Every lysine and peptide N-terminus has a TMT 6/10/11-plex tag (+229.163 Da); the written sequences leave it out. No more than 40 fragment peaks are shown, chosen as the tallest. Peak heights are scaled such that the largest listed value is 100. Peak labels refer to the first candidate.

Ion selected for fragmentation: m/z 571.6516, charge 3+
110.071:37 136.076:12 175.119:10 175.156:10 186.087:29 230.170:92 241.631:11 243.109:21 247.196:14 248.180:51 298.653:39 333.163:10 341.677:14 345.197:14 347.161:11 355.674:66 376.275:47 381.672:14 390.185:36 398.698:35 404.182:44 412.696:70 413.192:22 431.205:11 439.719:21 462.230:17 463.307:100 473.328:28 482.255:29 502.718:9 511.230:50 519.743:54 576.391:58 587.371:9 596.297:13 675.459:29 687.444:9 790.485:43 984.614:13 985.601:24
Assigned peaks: 376.275 (y1); 463.307 (y2); 576.391 (y3); 675.459 (y4); 790.485 (y5); 345.197 (b1); 482.255 (b2); 241.631 (b2++); 596.297 (b3); 298.653 (b3++); 355.674 (b4++); 412.696 (b5++); 462.230 (b6++); 519.743 (b7++); 347.161 (b4-NH3++); 404.182 (b5-NH3++); 511.230 (b7-NH3++); 110.071 (imm(H)); 230.170 (tag ion)
Best hit: DHNNNVDVISK
ID confidence: 99%
Mass error: +4.1 ppm
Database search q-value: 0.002
Source protein: Protein transport protein SEC16, putative (PF3D7_1119900, Q8IIG8)
Measured neutral mass: 1711.933 Da

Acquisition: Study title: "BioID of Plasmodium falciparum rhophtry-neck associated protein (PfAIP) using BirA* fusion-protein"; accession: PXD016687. The biological material was derived from Plasmodium falciparum. Conditions of this sample: material: schizont-infected erythrocytes; genotype: PfAIP-2xFKBP-GFP with mCherry-FRB-BirA* ligase; extract: streptavidin enrichment of biotinylated proteins; method: TMT labelling, nanoLC-MS/MS Q Exactive Plus, positive DDA; mixed samples: rapalog-treated and untreated. The protease here was trypsin.